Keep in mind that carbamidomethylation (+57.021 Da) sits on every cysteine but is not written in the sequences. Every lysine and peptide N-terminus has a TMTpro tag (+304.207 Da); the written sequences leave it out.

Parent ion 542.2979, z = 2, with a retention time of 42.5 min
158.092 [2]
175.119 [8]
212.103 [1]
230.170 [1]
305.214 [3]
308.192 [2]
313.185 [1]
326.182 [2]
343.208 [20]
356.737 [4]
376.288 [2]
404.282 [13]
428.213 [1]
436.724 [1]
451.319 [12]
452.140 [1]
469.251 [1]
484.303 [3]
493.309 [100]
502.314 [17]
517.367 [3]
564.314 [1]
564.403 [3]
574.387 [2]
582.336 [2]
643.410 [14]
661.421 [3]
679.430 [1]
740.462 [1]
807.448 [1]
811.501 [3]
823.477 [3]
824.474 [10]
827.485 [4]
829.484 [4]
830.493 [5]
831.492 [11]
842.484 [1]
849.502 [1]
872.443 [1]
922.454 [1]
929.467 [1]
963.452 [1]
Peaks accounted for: y1 +R 175.119 | y3 +PA 343.208 | b1 +V 404.282 | b2 +L 517.367 | b3 +G 574.387 | y1-NH3 158.092 | y3-NH3 326.182 | y5-H3PO4 469.251 | y6-H3PO4 582.336 | b4-H3PO4 643.410 | b5-H3PO4 740.462 | b6-H3PO4 811.501 | a1 376.288 | precursor-H3PO4^2 493.309 | whole tag 305.214
Top candidate: VLGS[+79.9663]PAR
Confidence: very high, 99%
Theoretical neutral mass: 1082.5810 Da
Mass error: +0.2 ppm
Matched intensity: 64%
Cleavages seen: 5 of 6
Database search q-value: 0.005
Measured neutral mass: 1082.581 Da
Residues the ladder does not order: P5-A6

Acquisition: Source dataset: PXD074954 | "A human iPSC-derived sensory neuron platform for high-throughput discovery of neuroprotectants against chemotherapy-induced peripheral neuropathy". The sample material stems from Homo sapiens. Conditions of this sample: run type: fraction series; extract: Fe-NTA phosphopeptide enrichment; fraction: 10. Protein cleavage by trypsin. Instrument: Orbitrap Ascend; fragmentation: HCD.